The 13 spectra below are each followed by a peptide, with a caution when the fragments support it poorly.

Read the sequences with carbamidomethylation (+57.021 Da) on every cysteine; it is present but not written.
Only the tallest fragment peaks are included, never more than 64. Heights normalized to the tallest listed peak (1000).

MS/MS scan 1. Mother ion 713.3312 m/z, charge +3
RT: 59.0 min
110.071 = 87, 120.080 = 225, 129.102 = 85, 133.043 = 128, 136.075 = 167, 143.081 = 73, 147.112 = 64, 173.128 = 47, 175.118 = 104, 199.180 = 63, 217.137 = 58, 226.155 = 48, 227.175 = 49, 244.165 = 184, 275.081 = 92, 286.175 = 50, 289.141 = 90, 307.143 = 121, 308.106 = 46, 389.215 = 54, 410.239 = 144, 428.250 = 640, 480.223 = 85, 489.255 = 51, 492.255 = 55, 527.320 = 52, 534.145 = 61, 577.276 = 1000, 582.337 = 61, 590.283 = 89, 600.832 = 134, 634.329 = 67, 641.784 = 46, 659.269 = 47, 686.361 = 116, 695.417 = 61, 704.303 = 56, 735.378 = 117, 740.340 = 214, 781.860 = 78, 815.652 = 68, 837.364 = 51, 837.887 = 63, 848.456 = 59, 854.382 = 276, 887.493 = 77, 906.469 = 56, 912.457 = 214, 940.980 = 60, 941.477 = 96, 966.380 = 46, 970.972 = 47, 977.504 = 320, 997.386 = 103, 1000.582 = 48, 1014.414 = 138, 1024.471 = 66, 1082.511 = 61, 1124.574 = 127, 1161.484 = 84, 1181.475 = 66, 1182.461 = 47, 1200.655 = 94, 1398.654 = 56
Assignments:
- H immonium, 110.07
- F immonium, 120.08
- C(cam) immonium, 133.04
- Y immonium, 136.08
- b2, 143.08
- y1, 175.12
- int(CN), 275.08
- y5²⁺, 289.14
- int(FC), 308.11
- y4, 480.22
- b10²⁺, 489.26
- y5, 577.28
- b7, 634.33
- b8, 735.38
- y6, 740.34
- y7-NH3, 837.36
- b9, 848.46
- y7, 854.38
- b10, 977.50
- y8-NH3, 997.39
- y8, 1014.41
- b11, 1124.57
- y9, 1161.48
- b13, 1398.65
Likeliest peptide: AAGSPHLTLEFCNYPSSMR 99%
Formula: C92H140N26O29S2
From protein: Target of EGR1 protein 1 (TOE1, Q96GM8)
Taxon: Homo sapiens

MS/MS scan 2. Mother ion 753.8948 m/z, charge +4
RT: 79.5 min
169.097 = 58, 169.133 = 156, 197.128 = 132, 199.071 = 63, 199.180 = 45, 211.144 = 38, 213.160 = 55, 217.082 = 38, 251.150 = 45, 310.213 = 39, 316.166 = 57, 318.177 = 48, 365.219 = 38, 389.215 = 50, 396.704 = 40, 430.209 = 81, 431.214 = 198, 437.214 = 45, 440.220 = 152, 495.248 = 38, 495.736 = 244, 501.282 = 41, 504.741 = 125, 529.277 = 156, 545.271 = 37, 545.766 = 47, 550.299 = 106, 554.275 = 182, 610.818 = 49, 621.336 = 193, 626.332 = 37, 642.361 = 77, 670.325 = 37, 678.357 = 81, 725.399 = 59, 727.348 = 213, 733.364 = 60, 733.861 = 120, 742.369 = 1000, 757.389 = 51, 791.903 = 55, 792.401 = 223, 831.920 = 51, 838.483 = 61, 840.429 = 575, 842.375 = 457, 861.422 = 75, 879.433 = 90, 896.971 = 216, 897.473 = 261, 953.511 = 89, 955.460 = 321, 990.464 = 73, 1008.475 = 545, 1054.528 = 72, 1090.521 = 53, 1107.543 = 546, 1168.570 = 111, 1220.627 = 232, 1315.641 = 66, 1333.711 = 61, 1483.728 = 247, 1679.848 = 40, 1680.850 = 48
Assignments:
- y10²⁺, 610.82
- y6-H2O, 642.36
- b14²⁺, 791.90
- b15-NH3²⁺, 831.92
- b15²⁺, 840.43
- b16²⁺, 896.97
- b16²⁺ iso1, 897.47
- b12-NH3, 1315.64
- y11, 1333.71
- b15, 1679.85
- b15 iso1, 1680.85
Likeliest peptide: FSQELLSNGELNHLPLKERM(ox)VEIGSR 40%

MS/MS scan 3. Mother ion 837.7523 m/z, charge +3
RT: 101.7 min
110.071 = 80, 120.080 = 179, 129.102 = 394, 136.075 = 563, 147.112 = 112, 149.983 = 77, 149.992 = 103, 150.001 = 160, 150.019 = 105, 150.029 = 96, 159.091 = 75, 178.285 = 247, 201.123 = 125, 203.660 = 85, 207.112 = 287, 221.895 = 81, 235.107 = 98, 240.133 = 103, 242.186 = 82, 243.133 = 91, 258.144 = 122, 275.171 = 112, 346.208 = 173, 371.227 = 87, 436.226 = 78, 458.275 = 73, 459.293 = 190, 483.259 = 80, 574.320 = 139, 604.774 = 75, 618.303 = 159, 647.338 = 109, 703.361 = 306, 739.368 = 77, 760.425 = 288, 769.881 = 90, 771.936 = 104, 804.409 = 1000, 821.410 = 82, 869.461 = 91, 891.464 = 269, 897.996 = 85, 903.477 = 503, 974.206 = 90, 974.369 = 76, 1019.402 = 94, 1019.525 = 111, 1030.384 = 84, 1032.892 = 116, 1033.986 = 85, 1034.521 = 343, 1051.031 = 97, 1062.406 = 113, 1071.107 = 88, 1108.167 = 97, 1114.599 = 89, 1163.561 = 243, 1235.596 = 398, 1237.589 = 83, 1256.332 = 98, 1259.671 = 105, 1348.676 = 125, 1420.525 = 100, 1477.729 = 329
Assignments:
- F immonium, 120.08
- y1-H2O, 129.10
- y1, 147.11
- int(VT), 201.12
- b2-H2O, 240.13
- int(EI), 243.13
- b2, 258.14
- y2, 275.17
- y3, 346.21
- b3, 371.23
- y4, 459.29
- y5, 574.32
- b10²⁺, 618.30
- b5, 647.34
- y6, 703.36
- b12²⁺, 739.37
- b6, 760.43
- y7, 804.41
- b7, 891.46
- y8, 903.48
- b8, 1019.53
- y9, 1034.52
- y10, 1163.56
- b10, 1235.60
- b11, 1348.68
- b12, 1477.73
Likeliest peptide: KEIFELMQTDLEMVTEDLAQK 99%
Formula: C109H179N25O38S2
From protein: Ankyrin repeat and IBR domain-containing protein 1 (ANKIB1, Q9P2G1)
Taxon: Homo sapiens

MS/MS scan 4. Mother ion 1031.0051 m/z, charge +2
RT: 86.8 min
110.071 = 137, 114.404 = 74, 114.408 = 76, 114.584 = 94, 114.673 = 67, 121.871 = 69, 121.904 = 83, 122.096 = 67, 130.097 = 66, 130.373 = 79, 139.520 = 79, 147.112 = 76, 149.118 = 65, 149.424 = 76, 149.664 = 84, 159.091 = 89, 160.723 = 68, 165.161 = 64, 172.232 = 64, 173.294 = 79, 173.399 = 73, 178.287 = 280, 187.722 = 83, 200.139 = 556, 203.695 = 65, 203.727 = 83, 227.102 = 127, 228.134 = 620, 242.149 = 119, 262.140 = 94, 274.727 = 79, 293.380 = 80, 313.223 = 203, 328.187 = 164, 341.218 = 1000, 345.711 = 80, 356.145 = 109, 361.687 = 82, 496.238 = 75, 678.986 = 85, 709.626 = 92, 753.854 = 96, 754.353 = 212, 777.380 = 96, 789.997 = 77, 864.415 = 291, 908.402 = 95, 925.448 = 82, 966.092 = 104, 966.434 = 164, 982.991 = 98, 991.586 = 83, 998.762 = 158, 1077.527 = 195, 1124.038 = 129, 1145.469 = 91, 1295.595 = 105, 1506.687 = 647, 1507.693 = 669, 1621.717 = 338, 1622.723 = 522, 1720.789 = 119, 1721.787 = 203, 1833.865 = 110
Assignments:
- y1, 147.11
- a2, 200.14
- b2, 228.13
- y2, 262.14
- a3, 313.22
- int(LVD), 328.19
- b3, 341.22
- y13²⁺, 753.85
- y6, 777.38
- y7, 864.42
- y9, 1077.53
- y11, 1295.60
- y13, 1506.69
- y13 iso1, 1507.69
- y14, 1621.72
- y14 iso1, 1622.72
- y15, 1720.79
- y15 iso1, 1721.79
- y16, 1833.87
Likeliest peptide: NLLVDPNSMNVSCLLEDK 99%
Formula: C86H145N23O31S2
From protein: Very large A-kinase anchor protein (CRYBG3, Q68DQ2)
Taxon: Homo sapiens

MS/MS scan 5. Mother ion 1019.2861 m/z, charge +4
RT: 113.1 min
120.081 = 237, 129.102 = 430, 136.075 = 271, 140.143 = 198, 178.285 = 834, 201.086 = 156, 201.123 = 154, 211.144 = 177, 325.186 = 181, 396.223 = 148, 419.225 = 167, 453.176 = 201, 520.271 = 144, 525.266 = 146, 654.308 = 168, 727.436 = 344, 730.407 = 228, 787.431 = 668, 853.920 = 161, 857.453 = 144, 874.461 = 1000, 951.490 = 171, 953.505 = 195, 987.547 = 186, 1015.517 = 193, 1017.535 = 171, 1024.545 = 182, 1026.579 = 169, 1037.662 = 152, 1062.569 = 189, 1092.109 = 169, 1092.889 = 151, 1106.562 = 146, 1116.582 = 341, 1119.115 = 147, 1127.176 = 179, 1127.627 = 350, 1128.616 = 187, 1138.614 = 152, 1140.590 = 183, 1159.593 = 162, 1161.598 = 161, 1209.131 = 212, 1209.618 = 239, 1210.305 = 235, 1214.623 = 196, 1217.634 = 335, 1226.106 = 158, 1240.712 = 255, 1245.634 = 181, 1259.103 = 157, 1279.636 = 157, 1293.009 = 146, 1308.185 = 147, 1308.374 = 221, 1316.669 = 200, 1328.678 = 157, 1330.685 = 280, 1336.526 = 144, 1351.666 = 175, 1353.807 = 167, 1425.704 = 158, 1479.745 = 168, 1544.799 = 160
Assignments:
- F immonium, 120.08
- y1-H2O, 129.10
- Y immonium, 136.08
- int(PQV), 325.19
- int(PQVA), 396.22
- y4, 419.23
- y5, 520.27
- int(PQVAE), 525.27
- int(PQVAEE), 654.31
- y7, 730.41
- y8, 787.43
- b15²⁺, 853.92
- y9, 874.46
- b8, 951.49
- y10, 987.55
- y20²⁺, 1062.57
- y11, 1116.58
- y21²⁺, 1119.12
- b21-NH3²⁺, 1209.13
- b21²⁺, 1217.63
- y12, 1245.63
- b11, 1279.64
- y13, 1316.67
- b26²⁺, 1479.75
Likeliest peptide: KAEAFQLYQEAAQLDMLLEKLPQVAEEISGPLTSANK 90%
Formula: C181H293N45O59S
From protein: Flotillin-1 (FLOT1, O75955)
Taxon: Homo sapiens

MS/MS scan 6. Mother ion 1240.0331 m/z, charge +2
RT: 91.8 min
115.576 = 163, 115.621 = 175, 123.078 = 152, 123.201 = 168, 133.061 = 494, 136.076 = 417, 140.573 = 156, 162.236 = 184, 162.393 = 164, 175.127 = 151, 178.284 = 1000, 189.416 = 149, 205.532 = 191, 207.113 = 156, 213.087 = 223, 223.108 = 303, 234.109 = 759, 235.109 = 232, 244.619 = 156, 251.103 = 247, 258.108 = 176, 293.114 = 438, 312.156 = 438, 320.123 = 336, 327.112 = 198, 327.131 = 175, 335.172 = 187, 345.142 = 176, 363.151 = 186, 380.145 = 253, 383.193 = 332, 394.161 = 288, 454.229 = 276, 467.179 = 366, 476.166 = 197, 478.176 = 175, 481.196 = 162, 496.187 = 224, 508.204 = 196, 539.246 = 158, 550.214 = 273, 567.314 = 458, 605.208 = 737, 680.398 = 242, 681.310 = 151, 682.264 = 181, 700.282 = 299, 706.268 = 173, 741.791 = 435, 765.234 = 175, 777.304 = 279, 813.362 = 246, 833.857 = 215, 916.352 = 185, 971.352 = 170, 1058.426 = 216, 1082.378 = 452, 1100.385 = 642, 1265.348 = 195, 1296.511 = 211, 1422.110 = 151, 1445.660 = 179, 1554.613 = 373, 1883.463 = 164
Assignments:
- y1, 133.06
- Y immonium, 136.08
- a2, 207.11
- y2, 234.11
- b2, 235.11
- int(DAA), 258.11
- int(PVD), 312.16
- y3-H2O, 345.14
- y3, 363.15
- int(SYE), 380.15
- int(PVDA), 383.19
- int(YET), 394.16
- int(PVDAA), 454.23
- int(SSYE), 467.18
- int(PSCM), 476.17
- b4-H2O, 478.18
- int(SYET), 481.20
- b4, 496.19
- y4-H2O, 508.20
- int(PVDAAL), 567.31
- int(PSCME), 605.21
- y6-H2O, 682.26
- y6, 700.28
- y7, 813.36
- b8, 971.35
- b9-H2O, 1082.38
- b9, 1100.39
- b11, 1296.51
Likeliest peptide: SFTCPSCMEPVDAALLSSYETN 90%
Formula: C104H159N25O39S3
From protein: RING finger protein 11 (RNF11, Q9Y3C5)
Taxon: Homo sapiens

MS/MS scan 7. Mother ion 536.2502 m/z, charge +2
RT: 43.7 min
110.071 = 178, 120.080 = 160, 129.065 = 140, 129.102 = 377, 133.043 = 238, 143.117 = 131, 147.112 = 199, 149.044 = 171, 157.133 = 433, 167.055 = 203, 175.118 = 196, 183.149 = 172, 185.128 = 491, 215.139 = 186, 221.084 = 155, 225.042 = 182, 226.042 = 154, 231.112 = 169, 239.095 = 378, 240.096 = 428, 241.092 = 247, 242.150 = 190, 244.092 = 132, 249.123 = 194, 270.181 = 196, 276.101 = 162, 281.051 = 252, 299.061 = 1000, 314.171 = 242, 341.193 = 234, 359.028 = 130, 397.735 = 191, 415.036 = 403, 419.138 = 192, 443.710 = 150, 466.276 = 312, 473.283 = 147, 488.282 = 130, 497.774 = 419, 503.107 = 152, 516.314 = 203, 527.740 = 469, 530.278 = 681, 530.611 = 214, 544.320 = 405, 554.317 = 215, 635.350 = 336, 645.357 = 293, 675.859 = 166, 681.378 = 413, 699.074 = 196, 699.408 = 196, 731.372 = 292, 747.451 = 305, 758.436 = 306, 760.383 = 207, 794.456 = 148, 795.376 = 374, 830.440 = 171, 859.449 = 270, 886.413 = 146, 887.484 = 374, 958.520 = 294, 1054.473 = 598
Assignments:
- F immonium, 120.08
- y1-H2O, 129.10
- C(cam) immonium, 133.04
- y1, 147.11
- a2, 249.12
- b3-H2O, 419.14
- y4, 488.28
- prec-NH3²⁺, 527.74
- y5, 635.35
- y6, 795.38
Likeliest peptide: EFCFQNVK 90%
Formula: C48H70N12O14S
From protein: Type II inositol 1,4,5-trisphosphate 5-phosphatase (INPP5B, P32019)
Taxon: Homo sapiens

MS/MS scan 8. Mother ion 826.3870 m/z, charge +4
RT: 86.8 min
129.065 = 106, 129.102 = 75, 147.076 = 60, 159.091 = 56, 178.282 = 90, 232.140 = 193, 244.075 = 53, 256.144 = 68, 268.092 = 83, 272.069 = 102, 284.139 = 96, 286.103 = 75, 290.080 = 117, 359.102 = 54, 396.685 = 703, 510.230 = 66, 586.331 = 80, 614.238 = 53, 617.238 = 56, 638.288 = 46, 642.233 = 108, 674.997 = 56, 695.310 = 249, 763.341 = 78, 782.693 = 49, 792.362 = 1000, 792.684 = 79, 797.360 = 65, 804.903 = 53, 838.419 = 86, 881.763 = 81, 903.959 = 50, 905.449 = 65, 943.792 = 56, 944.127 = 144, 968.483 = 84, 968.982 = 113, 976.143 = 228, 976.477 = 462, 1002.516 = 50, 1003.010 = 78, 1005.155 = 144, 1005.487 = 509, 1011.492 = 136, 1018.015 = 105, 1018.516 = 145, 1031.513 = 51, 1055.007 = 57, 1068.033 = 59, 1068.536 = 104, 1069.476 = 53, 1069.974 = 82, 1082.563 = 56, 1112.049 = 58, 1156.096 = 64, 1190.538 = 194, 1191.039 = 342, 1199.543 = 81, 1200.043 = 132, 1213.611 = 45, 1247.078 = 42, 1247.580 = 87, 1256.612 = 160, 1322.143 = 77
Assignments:
- W immonium, 159.09
- y2, 232.14
- int(PW-CO), 256.14
- b2-H2O, 272.07
- int(PW), 284.14
- b2, 290.08
- b3-H2O, 359.10
- y7²⁺, 396.69
- y4, 510.23
- int(PWMSD), 617.24
- y5, 638.29
- b5-H2O, 642.23
- y6, 695.31
- y7, 792.36
- y22³⁺, 881.76
- y15²⁺, 903.96
- y8, 905.45
- y23³⁺, 943.79
- y23³⁺ iso1, 944.13
- y16²⁺, 968.48
- y16²⁺ iso1, 968.98
- y24³⁺, 976.14
- y24³⁺ iso1, 976.48
- y25³⁺, 1005.16
- y17²⁺, 1018.02
- y17²⁺ iso1, 1018.52
- b17-H2O²⁺, 1069.48
- b17-NH3²⁺, 1069.97
- b19-H2O²⁺, 1190.54
- b19-NH3²⁺, 1191.04
- b19²⁺, 1199.54
- b19²⁺ iso1, 1200.04
- b20-H2O²⁺, 1247.08
- b20-NH3²⁺, 1247.58
- y22²⁺, 1322.14
Likeliest peptide: ECSPWMSDFKVEFLRNELEIPGQYDGR 99%
Formula: C146H216N38O46S2
From protein: DNA-dependent protein kinase catalytic subunit (PRKDC, P78527)
Taxon: Homo sapiens

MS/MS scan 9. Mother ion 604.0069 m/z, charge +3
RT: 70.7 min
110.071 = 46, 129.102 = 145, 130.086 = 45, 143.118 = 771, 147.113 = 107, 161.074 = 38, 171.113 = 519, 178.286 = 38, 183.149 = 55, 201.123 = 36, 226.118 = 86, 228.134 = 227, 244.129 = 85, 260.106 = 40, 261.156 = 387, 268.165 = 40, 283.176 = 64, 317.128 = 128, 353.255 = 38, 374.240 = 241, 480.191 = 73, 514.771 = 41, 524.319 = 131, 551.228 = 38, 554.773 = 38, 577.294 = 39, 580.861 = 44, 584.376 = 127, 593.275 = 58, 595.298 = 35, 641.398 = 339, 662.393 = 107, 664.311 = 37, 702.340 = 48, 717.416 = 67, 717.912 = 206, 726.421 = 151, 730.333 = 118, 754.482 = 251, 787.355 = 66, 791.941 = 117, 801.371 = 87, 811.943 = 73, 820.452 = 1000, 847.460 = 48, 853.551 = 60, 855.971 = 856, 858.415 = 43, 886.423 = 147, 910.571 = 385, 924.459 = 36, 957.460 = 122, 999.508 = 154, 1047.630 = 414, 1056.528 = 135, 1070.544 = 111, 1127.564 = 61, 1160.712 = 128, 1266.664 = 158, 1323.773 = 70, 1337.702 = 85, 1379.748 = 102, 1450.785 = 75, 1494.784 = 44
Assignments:
- H immonium, 110.07
- y1-H2O, 129.10
- y1-NH3, 130.09
- a2, 143.12
- y1, 147.11
- b2, 171.11
- b3, 228.13
- y2-NH3, 244.13
- int(MQ), 260.11
- y2, 261.16
- int(LGP), 268.17
- int(GMQ), 317.13
- y3, 374.24
- int(GMQY), 480.19
- y10²⁺, 524.32
- y11²⁺, 580.86
- y5, 584.38
- y6, 641.40
- y12²⁺, 662.39
- y13-NH3²⁺, 717.91
- y13²⁺, 726.42
- y7, 754.48
- y14²⁺, 791.94
- y15-NH3²⁺, 811.94
- y15²⁺, 820.45
- y16-NH3²⁺, 847.46
- y8, 853.55
- y16²⁺, 855.97
- y9, 910.57
- b9, 957.46
- y10, 1047.63
- b10, 1056.53
- y11, 1160.71
- y12, 1323.77
Likeliest peptide: VAGMQYLHGVLGPIINK 99%
Formula: C83H136N22O21S

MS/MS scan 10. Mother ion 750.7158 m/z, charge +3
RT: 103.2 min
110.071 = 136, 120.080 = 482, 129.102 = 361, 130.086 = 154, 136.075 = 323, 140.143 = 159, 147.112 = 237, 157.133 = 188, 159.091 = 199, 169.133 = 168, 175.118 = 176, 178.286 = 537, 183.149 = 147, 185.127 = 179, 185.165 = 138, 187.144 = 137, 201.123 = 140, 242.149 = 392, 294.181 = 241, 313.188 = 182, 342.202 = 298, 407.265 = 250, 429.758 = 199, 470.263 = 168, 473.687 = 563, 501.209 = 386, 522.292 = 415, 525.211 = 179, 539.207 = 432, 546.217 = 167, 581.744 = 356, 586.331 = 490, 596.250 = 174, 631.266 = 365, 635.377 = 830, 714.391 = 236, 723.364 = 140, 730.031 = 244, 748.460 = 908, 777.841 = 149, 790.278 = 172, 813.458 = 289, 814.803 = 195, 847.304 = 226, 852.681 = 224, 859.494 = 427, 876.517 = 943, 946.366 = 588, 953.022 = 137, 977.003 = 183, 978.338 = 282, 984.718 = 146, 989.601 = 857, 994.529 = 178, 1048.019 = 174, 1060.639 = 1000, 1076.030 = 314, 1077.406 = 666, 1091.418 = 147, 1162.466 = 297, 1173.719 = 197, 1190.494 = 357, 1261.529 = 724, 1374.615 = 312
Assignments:
- F immonium, 120.08
- a2, 129.10
- y1-NH3, 130.09
- y1, 147.11
- int(LA-CO), 157.13
- int(LA), 185.13
- int(LQ), 242.15
- y2, 294.18
- int(ALQ), 313.19
- int(IID), 342.20
- y3, 407.27
- y7-H2O²⁺, 429.76
- int(QIID), 470.26
- b8²⁺, 473.69
- y4, 522.29
- b9²⁺, 539.21
- b11²⁺, 631.27
- y5, 635.38
- y6, 748.46
- y7-NH3, 859.49
- y7, 876.52
- b8, 946.37
- y8, 989.60
- y9, 1060.64
- y18²⁺, 1076.03
- b9, 1077.41
- y10, 1173.72
- b10, 1190.49
- b11, 1261.53
- b12, 1374.62
Likeliest peptide: VGDDCRQDMLALQIIDLFK 99%
Formula: C97H160N26O31S2
From protein: Phosphatidylinositol 4-kinase alpha (PI4KA, P42356)
Taxon: Homo sapiens

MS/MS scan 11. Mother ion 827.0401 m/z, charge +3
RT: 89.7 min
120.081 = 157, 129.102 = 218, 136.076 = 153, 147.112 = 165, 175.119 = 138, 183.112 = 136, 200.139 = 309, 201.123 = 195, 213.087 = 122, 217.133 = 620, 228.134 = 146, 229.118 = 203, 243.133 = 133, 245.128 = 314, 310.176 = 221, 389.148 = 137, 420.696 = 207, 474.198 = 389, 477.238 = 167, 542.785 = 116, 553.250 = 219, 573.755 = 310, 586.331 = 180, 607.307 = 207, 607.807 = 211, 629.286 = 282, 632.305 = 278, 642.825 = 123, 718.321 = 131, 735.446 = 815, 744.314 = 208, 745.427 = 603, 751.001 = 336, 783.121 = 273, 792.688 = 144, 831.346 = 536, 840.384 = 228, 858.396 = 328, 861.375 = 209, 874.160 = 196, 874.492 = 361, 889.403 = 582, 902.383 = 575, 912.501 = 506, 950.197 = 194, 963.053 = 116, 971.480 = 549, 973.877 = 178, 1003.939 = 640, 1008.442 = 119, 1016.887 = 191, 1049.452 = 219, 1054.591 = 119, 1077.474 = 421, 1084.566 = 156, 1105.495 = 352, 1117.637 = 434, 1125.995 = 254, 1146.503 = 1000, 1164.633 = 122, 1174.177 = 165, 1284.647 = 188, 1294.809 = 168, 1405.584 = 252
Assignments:
- F immonium, 120.08
- y1, 175.12
- a2, 201.12
- b2, 229.12
- int(PFGGD), 474.20
- y9²⁺, 573.76
- y4, 629.29
- int(PFKGSD), 632.31
- y5, 744.31
- y20³⁺, 751.00
- y6, 831.35
- y15²⁺, 889.40
- y7, 902.38
- y18²⁺, 1003.94
- y8, 1049.45
- y19²⁺, 1077.47
- y20²⁺, 1126.00
- y9, 1146.50
- y12, 1405.58
Likeliest peptide: IDPFGGDPFKGSDPFASDCFFR 99%
Formula: C114H155N27O34S
From protein: Epidermal growth factor receptor substrate 15 (EPS15, P42566)
Taxon: Homo sapiens

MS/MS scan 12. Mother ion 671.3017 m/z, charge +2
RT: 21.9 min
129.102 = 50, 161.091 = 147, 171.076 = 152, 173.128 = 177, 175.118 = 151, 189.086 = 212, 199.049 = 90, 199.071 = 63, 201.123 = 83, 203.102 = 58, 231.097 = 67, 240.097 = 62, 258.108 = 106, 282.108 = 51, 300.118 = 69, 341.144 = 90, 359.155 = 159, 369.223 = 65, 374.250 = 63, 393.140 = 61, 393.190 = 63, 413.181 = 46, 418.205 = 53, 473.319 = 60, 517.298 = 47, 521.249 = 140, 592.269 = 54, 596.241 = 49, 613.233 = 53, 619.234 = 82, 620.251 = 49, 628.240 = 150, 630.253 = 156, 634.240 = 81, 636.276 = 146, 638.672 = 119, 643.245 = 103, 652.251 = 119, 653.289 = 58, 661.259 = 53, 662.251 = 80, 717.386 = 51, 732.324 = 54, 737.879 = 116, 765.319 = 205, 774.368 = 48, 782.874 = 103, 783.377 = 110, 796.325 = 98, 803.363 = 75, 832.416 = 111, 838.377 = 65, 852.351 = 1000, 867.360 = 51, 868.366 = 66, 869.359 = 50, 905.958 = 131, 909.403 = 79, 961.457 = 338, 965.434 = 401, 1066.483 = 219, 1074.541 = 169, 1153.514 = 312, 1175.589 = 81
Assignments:
- a2, 161.09
- b2-H2O, 171.08
- int(LS-CO), 173.13
- y1, 175.12
- b2, 189.09
- int(LS), 201.12
- b3-H2O, 258.11
- b4-H2O, 359.16
- y3, 393.19
- y4, 521.25
- y5, 636.28
- y6, 765.32
- y7, 852.35
- y8, 965.43
- y9, 1066.48
- y10, 1153.51
Likeliest peptide: TSSTLSEDQMSR 99%
Formula: C51H88N16O24S
From protein: Phosphatidylinositol 3-kinase catalytic subunit type 3 (PIK3C3, Q8NEB9)
Taxon: Homo sapiens

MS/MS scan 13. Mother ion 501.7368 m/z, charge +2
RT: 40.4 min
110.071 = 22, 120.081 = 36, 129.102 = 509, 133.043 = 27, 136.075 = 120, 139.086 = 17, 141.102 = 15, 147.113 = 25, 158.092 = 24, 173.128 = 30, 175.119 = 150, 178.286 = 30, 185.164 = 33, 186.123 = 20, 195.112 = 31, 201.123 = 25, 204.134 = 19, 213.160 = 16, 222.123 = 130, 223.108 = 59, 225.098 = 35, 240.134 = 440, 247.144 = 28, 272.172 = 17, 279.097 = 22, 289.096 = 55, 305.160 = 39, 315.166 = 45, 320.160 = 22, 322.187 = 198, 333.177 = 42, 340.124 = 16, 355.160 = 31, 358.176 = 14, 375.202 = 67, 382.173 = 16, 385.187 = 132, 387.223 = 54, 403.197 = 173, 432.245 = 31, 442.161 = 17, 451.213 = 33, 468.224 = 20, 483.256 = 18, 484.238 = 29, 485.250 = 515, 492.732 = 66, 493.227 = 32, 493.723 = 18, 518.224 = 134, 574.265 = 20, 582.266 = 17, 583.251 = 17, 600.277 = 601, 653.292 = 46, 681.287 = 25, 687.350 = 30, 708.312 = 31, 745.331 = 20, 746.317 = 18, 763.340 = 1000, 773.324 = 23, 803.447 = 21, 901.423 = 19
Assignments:
- F immonium, 120.08
- Y immonium, 136.08
- y1-NH3, 158.09
- y1, 175.12
- b2-H2O, 222.12
- b2-NH3, 223.11
- b2, 240.13
- int(YD), 279.10
- y2-NH3, 305.16
- y2, 322.19
- a3, 375.20
- y5²⁺, 382.17
- b3-H2O, 385.19
- b3, 403.20
- int(YDY), 442.16
- y3-NH3, 468.22
- y3, 485.25
- prec-H2O²⁺, 492.73
- prec-NH3²⁺, 493.23
- b4, 518.22
- y4-H2O, 582.27
- y4-NH3, 583.25
- y4, 600.28
- a5, 653.29
- b5, 681.29
- y5-H2O, 745.33
- y5-NH3, 746.32
- y5, 763.34
Likeliest peptide: (pyro)-QKYDYFR 99%
Formula: C48H63N11O13
From protein: E3 ubiquitin-protein ligase NEDD4-like (NEDD4L, Q96PU5)
Taxon: Homo sapiens

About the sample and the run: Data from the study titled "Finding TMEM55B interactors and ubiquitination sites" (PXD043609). Sample source (organism): Homo sapiens. Adenovirus-expressed TMEM55B-WT-GFP or P66A-GFP in U2OS cells, ±300 µM NaAsO2 for 2 h; GFP-Trap immunoprecipitation, SDS-PAGE gel bands, TCEP/chloroacetamide, chymotrypsin digestion; nanoLC (Ultimate 3000) on Orbitrap Fusion Lumos; Mascot/Proteome Discoverer label-free AUC. Sample details: strain: U2OS; material: cells; genotype: overexpression of TMEM55B-GFP; extract: GFP immunoprecipitation, gel bands. Peptides were fragmented with HCD and the spectra were recorded on Orbitrap Fusion Lumos.